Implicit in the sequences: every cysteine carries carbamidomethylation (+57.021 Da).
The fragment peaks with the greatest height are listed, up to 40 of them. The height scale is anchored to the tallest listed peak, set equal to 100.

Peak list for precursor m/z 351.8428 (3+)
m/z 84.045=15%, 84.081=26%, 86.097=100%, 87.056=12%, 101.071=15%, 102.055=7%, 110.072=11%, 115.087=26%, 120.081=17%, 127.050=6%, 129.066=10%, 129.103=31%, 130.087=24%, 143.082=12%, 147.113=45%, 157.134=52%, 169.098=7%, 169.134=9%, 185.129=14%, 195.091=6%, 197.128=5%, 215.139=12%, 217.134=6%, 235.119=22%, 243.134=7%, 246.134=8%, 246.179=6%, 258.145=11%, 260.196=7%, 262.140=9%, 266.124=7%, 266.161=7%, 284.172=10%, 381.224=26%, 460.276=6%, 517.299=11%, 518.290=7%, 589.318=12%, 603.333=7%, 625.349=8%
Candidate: AAGDNPFPHK, 0.99
Mods: none
Chemical formula: C47H68N14O14
Theoretical neutral mass: 1052.5039 Da
Error: +2.5 ppm
Cleavages seen: 5 of 9
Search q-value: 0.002
Observed mass: 1052.507 Da
Residues whose order the peaks leave open: G3-N5, P6-F7
What each peak is: {"y(1)": 147.113, "y(1)-H2O": 129.103, "y(3)": 381.224, "imm. K-NH3": 84.081, "a(2)": 115.087, "y(1)-NH3": 130.087, "imm. F": 120.081, "b(2)": 143.082, "imm. N": 87.056, "imm. H": 110.072, "y(2)": 284.172, "y(5)": 625.349, "y(2)-H2O": 266.161}

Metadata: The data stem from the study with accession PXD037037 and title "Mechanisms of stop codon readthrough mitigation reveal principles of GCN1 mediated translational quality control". Species listed for the study: Caenorhabditis elegans and Homo sapiens. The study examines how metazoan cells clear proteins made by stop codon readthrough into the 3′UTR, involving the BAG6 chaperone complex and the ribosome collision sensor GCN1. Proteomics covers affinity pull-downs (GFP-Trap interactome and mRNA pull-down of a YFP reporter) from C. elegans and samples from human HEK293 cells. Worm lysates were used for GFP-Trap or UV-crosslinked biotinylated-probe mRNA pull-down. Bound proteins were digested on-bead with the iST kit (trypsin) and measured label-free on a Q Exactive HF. The digest was prepared with trypsin. Instrument: Q Exactive HF, HCD.